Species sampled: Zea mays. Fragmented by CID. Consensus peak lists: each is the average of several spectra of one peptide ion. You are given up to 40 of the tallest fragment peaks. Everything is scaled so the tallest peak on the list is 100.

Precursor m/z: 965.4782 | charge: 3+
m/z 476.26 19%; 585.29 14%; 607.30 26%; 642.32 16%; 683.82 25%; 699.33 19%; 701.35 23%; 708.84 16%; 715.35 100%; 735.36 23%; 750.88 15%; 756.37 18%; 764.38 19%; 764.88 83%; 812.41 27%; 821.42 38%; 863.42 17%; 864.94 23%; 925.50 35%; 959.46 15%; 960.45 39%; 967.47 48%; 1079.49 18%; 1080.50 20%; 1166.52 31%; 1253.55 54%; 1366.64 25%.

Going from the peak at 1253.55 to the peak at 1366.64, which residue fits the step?
gap=113.09; residue=leucine or isoleucine (L/I); residue mass=113.08

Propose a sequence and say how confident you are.
* RDEAINLLGADNFVISSDTQQMESLK (firm)

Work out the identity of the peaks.
476.26 [y4]; 585.29 [b5]; 607.30 [y5]; 683.82 [y12++]; 699.33 [b6]; 715.35 [b13++]; 735.36 [y6]; 756.37 [b14-NH3++]; 764.88 [b14++]; 812.41 [b7]; 821.42 [b15++]; 863.42 [y7]; 864.94 [b16++]; 925.50 [b8]; 959.46 [prec-H2O+++]; 1079.49 [y9]; 1080.50 [y9 isotope]; 1166.52 [y10]; 1253.55 [y11]; 1366.64 [y12]